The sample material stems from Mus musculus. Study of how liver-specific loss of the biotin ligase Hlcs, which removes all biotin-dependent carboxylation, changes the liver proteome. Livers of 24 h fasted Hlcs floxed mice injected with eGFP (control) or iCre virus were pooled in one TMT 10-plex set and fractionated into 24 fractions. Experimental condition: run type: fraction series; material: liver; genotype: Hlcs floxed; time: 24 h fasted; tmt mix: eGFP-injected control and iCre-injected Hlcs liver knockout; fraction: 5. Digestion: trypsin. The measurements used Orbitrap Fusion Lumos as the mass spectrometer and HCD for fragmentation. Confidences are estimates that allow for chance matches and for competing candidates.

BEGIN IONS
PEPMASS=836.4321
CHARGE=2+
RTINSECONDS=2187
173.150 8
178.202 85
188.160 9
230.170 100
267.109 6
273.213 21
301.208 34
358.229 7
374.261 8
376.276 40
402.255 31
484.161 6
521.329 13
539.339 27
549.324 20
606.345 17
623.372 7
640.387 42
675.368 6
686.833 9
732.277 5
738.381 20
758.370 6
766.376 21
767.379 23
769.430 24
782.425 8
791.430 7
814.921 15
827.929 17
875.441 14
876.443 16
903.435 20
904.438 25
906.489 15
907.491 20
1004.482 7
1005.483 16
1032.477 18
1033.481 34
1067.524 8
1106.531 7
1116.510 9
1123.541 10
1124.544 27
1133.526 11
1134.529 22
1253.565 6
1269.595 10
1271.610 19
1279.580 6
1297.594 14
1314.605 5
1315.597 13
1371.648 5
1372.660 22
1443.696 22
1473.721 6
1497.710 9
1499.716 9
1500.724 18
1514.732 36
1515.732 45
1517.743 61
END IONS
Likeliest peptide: [TMT6plex]-ATFGC[Carbamidomethyl]HETYK[TMT6plex]
Match confidence: very strong
Theoretical neutral mass: 1670.8492 Da
Precursor mass error: +0.3 ppm
Backbone bonds with an ion: 9 of 9
Precursor neutral mass: 1670.850 Da
Residues whose order the peaks leave open: none
Interpreted peaks: {"intact tag": 230.170, "a1": 273.213, "b1": 301.208, "a2": 374.261, "y1": 376.276, "b2": 402.255, "int(GC[Carbamidomethyl]HE)": 484.161, "a3": 521.329, "y2": 539.339, "b3": 549.324, "b4": 606.345, "y3": 640.387, "a5": 738.381, "b5": 766.376, "y4": 769.430, "a6": 875.441, "b6": 903.435, "y5": 906.489, "a7": 1004.482, "b7": 1032.477, "y7": 1123.541, "b8": 1133.526, "y9": 1371.648}